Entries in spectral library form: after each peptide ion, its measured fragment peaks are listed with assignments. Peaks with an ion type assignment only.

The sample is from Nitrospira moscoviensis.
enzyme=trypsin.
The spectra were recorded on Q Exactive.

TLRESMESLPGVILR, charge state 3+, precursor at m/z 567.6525
	127.0870:4 "int(PG-CO)"
	155.0818:13 "int(PG)"
	158.0929:2 "y1-NH3"
	175.1193:17 "y1"
	187.1445:5 "a2"
	199.0717:3 "int(ES-H2O)"
	199.1810:2 "int(IL-CO)"
	215.1390:2 "b2"
	217.0819:2 "int(ES)"
	227.1765:2 "int(IL)"
	254.1501:14 "int(PGV)"
	270.1813:2 "int(GVI)"
	271.1769:4 "y2-NH3"
	288.2034:4 "y2"
	327.7190:38 "y6++"
	367.2350:7 "int(LPGV)"
	371.2399:3 "b3"
	384.2607:2 "y7++"
	401.2878:9 "y3"
	480.3187:2 "int(PGVIL)"
	500.3547:8 "y4"
	557.3805:33 "y5"
	587.3160:6 "b5"
	637.4070:4 "y6-NH3"
	654.4310:100 "y6"
	690.3609:4 "a6"
	718.3568:8 "b6"
	767.5103:2 "y7"
	819.4091:5 "a7"
	847.3991:14 "b7"
	854.5477:3 "y8"
	906.4343:9 "a8"
	916.4204:24 "b8-H2O"
	934.4310:25 "b8"
	1019.5204:16 "a9"
	1047.5150:6 "b9"
Confidence in the match: 99%